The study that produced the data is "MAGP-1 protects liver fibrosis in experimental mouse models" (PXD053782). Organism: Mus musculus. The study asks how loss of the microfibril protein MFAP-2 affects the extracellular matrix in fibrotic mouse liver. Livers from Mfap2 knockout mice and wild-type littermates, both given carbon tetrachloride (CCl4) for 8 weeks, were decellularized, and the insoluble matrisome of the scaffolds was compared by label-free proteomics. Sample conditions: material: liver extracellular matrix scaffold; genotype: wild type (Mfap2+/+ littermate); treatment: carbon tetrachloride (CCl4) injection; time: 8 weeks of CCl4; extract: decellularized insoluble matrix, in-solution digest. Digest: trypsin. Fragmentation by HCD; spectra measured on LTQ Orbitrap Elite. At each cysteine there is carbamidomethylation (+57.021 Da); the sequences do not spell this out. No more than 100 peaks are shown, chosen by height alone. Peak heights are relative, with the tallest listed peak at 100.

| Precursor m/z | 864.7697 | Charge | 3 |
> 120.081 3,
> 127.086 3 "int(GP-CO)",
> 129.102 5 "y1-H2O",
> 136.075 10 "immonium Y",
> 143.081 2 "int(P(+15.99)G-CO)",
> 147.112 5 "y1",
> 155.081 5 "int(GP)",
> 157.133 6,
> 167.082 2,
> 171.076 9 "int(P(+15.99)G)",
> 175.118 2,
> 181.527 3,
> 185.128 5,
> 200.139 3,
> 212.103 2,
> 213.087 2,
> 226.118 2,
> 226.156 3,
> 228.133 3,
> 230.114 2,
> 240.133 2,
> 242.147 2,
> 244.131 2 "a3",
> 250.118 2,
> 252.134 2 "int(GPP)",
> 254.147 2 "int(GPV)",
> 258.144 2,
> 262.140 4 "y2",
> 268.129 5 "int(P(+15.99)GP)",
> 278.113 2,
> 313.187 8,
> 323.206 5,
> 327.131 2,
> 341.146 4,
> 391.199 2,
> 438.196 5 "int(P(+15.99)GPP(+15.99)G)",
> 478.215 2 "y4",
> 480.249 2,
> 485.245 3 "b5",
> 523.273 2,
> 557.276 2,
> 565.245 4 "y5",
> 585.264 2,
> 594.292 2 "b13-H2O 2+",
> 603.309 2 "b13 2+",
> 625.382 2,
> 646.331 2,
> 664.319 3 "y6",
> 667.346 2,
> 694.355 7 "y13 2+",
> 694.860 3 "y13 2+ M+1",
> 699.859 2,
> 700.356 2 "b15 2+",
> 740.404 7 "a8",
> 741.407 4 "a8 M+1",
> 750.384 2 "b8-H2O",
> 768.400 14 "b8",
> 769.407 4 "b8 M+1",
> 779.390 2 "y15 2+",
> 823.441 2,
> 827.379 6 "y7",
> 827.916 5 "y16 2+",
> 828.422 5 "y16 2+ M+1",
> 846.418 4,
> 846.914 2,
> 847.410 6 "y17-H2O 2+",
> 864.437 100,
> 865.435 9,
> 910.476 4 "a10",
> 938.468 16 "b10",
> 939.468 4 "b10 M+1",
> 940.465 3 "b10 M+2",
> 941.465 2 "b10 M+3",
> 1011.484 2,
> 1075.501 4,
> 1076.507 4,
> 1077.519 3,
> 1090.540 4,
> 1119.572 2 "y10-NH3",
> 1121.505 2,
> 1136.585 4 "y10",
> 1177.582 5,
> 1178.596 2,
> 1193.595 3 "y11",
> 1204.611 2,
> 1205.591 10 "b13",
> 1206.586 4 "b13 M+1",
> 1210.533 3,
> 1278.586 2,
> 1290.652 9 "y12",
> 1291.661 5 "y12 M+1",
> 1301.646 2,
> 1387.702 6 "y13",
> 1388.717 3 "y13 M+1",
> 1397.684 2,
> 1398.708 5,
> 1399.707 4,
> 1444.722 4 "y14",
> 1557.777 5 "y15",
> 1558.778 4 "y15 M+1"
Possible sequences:
1) DGVGRP(+15.99)GLP(+15.99)GPP(+15.99)GPPGPVIYVSSEDK (favoured)